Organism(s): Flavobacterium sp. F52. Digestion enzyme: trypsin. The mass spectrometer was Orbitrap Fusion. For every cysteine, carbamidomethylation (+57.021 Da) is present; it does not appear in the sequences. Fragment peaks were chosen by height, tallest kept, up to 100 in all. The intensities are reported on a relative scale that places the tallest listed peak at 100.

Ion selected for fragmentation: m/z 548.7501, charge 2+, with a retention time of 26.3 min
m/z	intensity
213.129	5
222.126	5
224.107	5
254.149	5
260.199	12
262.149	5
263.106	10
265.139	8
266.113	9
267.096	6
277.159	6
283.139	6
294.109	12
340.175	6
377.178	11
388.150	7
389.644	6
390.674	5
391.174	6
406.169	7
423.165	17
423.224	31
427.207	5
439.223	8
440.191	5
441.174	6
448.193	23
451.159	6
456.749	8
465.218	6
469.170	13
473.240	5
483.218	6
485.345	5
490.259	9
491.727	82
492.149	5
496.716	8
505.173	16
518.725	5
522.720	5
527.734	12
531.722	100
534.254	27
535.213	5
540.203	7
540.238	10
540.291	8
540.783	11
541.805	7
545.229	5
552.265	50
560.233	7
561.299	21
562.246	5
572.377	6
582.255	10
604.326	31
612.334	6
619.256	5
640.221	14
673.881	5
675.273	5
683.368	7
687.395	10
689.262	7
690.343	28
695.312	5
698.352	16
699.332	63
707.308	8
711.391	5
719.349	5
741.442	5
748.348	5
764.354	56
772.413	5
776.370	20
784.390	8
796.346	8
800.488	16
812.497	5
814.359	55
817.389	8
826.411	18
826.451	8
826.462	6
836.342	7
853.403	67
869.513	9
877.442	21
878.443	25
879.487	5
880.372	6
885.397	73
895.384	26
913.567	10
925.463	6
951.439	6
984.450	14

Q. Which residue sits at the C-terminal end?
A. K, lysine.

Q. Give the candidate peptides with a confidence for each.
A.
1. NPADFEFEK (99%)

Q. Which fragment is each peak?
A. 266.113 = b3-NH3 | 283.139 = b3 | 423.224 = y3 | 483.218 = y8-NH3++ | 491.727 = y8++ | 534.254 = y4-H2O | 540.238 = parent-NH3++ | 545.229 = b5 | 552.265 = y4 | 560.233 = PADFE internal | 699.332 = y5 | 796.346 = y6-H2O | 814.359 = y6 | 885.397 = y7
Probably co-isolated: LMYEALDSR, charge 2, m/z 549.27; its peaks: 262.149 = y2 | 377.178 = y3 | 490.259 = y4 | 561.299 = y5 | 690.343 = y6 | 853.403 = y7